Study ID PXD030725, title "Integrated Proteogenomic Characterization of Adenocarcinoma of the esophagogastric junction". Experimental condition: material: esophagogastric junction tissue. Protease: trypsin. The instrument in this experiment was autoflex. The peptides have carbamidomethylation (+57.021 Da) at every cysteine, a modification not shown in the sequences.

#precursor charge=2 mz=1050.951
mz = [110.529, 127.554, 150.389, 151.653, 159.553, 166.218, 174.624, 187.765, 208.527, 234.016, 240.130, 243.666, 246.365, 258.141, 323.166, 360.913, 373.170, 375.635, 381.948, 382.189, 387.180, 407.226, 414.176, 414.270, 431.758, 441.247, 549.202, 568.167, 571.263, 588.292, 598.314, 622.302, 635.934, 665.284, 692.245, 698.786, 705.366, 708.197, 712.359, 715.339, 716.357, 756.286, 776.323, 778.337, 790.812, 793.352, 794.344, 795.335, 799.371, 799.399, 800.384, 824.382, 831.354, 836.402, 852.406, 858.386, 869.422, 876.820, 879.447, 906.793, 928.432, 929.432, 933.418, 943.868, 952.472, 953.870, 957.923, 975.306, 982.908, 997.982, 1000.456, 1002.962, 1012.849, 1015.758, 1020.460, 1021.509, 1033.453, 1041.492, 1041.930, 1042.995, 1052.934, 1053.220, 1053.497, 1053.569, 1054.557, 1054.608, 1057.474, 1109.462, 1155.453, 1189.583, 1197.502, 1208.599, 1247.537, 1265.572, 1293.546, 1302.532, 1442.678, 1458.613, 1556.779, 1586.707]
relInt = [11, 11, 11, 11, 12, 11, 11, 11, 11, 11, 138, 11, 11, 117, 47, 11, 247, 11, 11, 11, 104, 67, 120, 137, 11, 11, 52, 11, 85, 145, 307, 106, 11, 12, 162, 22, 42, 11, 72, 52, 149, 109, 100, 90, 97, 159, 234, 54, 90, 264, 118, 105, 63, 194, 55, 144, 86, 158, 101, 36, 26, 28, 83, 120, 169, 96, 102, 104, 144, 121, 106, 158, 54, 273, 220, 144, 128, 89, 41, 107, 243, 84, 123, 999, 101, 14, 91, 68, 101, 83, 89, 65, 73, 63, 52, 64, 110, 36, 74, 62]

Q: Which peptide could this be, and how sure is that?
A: GEVTEMFSYEESNPKDPAA (confidence 99%)

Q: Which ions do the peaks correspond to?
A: {"y3": 258.141, "y4": 373.170, "b4": 387.180, "y6": 598.314, "y7": 712.359, "b7-H2O": 776.323, "y14++": 793.352, "b7": 794.344, "y8": 799.399, "y9": 928.432, "y9 isotope": 929.432, "y17++": 957.923, "y10": 1057.474, "b10-H2O": 1155.453, "b11": 1302.532}

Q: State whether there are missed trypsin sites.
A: 1 (after K15).